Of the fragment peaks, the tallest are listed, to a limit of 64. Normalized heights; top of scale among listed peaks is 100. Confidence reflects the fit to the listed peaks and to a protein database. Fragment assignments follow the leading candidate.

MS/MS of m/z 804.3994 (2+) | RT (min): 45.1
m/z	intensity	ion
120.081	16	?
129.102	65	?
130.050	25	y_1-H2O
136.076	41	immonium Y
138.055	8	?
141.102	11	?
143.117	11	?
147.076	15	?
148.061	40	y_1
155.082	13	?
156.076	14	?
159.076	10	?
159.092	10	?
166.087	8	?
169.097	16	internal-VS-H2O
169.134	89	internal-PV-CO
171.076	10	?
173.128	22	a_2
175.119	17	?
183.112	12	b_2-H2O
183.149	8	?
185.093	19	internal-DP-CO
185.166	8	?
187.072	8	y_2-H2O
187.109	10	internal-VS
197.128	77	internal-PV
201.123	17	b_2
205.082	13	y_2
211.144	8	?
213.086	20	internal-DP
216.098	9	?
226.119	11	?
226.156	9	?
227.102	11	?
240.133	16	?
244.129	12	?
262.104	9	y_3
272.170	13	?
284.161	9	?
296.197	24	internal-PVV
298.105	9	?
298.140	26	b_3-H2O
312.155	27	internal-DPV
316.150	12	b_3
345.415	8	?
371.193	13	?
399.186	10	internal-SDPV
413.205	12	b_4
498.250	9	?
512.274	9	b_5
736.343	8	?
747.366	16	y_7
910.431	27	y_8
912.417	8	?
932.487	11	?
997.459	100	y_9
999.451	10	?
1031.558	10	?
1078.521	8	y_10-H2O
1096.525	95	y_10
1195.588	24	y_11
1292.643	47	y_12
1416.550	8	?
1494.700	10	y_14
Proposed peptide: ISDPVVSYRETVGGE
Confidence: confident, 99%
Modified residues: none | Monoisotopic mass: 1606.7839 Da | Mass error: +0.2 ppm | Precursor neutral mass: 1606.784 Da | Termini: one end was not made by the enzyme | Order taken from the database: R9-V12

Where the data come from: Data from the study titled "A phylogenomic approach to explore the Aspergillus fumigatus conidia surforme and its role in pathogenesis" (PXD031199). Recorded for this sample: material: conidial surface peptides (trypsin shaving); medium: potato dextrose agar. Protein cleavage by trypsin. The instrument used was Q Exactive HF.